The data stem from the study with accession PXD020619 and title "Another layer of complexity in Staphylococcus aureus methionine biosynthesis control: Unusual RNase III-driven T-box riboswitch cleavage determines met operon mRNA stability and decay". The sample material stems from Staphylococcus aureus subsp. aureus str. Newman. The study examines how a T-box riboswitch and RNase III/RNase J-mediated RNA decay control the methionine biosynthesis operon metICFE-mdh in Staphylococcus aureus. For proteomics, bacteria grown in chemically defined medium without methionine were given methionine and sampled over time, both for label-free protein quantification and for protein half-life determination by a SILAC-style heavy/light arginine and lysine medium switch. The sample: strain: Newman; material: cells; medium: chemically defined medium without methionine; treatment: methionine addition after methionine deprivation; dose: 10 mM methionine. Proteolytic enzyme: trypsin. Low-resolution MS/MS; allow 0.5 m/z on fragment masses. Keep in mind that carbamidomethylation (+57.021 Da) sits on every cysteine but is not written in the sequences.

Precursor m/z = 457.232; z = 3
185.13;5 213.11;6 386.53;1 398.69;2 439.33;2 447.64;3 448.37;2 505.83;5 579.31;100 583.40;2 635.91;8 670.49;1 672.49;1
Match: VLFVDDHEMVR(+10), firm, 99%
Formula: C54[13C]6H94N12[15N]4O18S | Share of listed intensity explained: 86% | Cleavages seen: 3 of 10 | Taxon: Staphylococcus aureus | Order taken from the database: V4-R11
Peak identities: 505.83 [y(8)++], 579.31 [y(9)++], 635.91 [y(10)++], 213.11 [b(2)]